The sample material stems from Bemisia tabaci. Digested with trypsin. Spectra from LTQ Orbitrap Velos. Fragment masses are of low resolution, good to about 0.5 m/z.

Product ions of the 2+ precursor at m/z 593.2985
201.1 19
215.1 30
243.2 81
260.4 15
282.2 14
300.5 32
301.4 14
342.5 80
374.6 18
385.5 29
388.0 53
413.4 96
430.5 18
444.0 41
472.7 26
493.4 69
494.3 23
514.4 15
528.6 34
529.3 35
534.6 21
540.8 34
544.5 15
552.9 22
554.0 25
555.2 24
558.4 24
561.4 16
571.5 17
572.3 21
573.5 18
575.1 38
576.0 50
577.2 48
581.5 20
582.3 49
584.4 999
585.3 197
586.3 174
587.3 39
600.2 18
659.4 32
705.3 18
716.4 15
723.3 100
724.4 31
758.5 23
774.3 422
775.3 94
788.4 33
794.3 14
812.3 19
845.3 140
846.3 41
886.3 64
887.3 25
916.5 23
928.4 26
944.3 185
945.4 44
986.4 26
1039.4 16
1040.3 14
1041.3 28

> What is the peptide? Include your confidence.
* EAVYHPDNLK (0.99)

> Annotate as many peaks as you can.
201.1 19 ?
215.1 30 ?
243.2 81 y2-NH3+
260.4 15 ?
282.2 14 ?
300.5 32 ?
301.4 14 ?
342.5 80 ?
374.6 18 ?
385.5 29 ?
388.0 53 ?
413.4 96 ?
430.5 18 ?
444.0 41 ?
472.7 26 ?
493.4 69 y8++
494.3 23 ?
514.4 15 ?
528.6 34 ?
529.3 35 ?
534.6 21 ?
540.8 34 ?
544.5 15 ?
552.9 22 ?
554.0 25 ?
555.2 24 ?
558.4 24 ?
561.4 16 ?
571.5 17 ?
572.3 21 a5+
573.5 18 ?
575.1 38 ?
576.0 50 ?
577.2 48 ?
581.5 20 ?
582.3 49 b5-H2O+
584.4 999 p-H2O++
585.3 197 ?
586.3 174 ?
587.3 39 ?
600.2 18 ?
659.4 32 ?
705.3 18 ?
716.4 15 ?
723.3 100 y6+
724.4 31 y6+ isotope
758.5 23 ?
774.3 422 ?
775.3 94 ?
788.4 33 ?
794.3 14 ?
812.3 19 ?
845.3 140 ?
846.3 41 ?
886.3 64 y7+
887.3 25 y7+ isotope
916.5 23 ?
928.4 26 ?
944.3 185 ?
945.4 44 ?
986.4 26 ?
1039.4 16 ?
1040.3 14 ?
1041.3 28 ?

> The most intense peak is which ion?
m/z 584.4 is identified as p-H2O++, representing the whole peptide after loss of water.

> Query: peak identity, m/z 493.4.
Assignment for m/z 493.4: y8++, i.e. the last 8 residues (VYHPDNLK), charge 2+.

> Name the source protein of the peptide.
Probable hydroxyacid-oxoacid transhydrogenase, mitochondrial (BEMITA_LOCUS4165, A0A9P0A3C5), residues 304 to 313; the same sequence is also encoded elsewhere (other genes: 1).